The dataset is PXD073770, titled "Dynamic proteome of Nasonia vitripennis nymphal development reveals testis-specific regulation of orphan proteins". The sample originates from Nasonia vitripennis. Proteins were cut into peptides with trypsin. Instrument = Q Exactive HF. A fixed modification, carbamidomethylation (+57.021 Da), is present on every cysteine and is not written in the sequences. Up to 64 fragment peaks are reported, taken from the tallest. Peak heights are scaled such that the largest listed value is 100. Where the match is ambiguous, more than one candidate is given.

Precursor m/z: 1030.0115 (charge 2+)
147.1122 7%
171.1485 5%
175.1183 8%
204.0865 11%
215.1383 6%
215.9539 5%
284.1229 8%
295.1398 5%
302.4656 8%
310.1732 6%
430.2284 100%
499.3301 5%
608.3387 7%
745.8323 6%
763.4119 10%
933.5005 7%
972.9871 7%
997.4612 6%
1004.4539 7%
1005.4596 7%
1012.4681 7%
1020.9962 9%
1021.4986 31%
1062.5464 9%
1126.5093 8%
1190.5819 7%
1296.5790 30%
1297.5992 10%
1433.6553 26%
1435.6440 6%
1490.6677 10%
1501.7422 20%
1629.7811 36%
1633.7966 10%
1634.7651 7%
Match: NPTLSLHGIEGAFYEPGEK (highly likely)
Modified residues: none
Monoisotopic mass: 2058.0058 Da
Error: +1.3 ppm
Explained intensity: 64%
Backbone bonds with an ion: 8 of 18
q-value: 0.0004
Protein: Peptidase M20 dimerisation domain-containing protein (A0A7M7HCK2)
Position in protein: 315-333
Observed mass: 2058.008 Da
Assigned peaks: [(147.1122, "y1"), (215.1383, "TL internal"), (284.1229, "EPG internal"), (295.1398, "b3-H2O"), (430.2284, "y4"), (608.3387, "b6-H2O"), (763.4119, "b7"), (933.5005, "b9"), (972.9871, "y18++"), (997.4612, "y9"), (1020.9962, "precursor-H2O++"), (1021.4986, "precursor-NH3++"), (1062.5464, "b10"), (1126.5093, "y10"), (1433.6553, "y13"), (1629.7811, "b15"), (1633.7966, "y15")]